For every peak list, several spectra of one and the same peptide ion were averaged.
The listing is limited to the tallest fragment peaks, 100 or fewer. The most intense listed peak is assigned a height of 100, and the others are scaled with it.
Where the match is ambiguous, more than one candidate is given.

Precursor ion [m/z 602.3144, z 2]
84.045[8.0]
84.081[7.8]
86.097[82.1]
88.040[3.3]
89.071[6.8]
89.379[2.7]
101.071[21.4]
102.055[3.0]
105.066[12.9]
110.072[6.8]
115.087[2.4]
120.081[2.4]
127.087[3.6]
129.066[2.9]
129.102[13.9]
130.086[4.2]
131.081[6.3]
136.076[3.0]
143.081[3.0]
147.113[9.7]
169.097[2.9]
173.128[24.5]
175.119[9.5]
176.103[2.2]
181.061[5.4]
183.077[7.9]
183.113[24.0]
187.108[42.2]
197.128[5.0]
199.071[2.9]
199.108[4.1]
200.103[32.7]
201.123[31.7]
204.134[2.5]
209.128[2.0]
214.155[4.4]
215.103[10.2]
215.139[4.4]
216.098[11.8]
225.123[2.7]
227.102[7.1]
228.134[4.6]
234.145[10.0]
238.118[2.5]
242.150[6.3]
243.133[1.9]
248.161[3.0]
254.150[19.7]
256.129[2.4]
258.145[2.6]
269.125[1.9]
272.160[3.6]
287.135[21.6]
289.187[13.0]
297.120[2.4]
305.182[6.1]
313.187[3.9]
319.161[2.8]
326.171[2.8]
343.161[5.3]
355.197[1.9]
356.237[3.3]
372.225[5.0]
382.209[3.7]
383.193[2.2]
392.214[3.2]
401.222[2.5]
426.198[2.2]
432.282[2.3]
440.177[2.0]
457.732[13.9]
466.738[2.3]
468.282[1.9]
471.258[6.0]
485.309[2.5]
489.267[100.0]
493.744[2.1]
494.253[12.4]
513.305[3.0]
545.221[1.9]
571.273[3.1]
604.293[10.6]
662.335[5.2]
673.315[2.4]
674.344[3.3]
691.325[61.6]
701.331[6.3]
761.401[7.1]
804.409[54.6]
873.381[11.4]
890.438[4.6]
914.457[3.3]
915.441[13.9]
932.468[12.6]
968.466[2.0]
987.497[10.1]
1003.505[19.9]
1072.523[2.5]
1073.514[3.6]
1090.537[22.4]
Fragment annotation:
y1+ +K	147.113
y2+ +S	234.145
y3+ +A	305.182
y4+ +S	392.214
y5+ +P	489.267
y6+ +D	604.293
y7+ +S	691.325
y8+ +I	804.409
y9+ +Q	932.468
y9++	466.738
y10+ +A	1003.505
y11+ +S	1090.537
b2+ +IS	201.123
b3+ +A	272.160
b5+ +QI	513.305
y1-H2O+	129.102
y1-NH3+	130.086
y5-H2O+	471.258
y7-H2O+	673.315
y9-H2O+	914.457
y9-NH3+	915.441
y9-H2O++	457.732
y10-NH3++	493.744
y11-H2O+	1072.523
y11-NH3+	1073.514
b2-H2O+	183.113
b3-H2O+	254.150
b4-H2O+	382.209
b4-NH3+	383.193
a2+	173.128
a5+	485.309
int AQ	200.103
int QI-CO	214.155
int PSA-H2O	238.118
int QI	242.150
int PSA	256.129
int SAQ-H2O	269.125
int SAQ	287.135
int AQI	313.187
int PSAS	343.161
immonium Q-NH3	84.045
immonium K-NH3	84.081
immonium L/I	86.097
immonium D	88.040
immonium Q	101.071
Likeliest peptide: ISAQISDPSASK
Confidence in the match: 99%
Competing matches: none
Molecular formula: C50H86N14O20; Bonds covered: 11 of 11

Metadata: The analysed material came from Escherichia coli. Fragmented by HCD.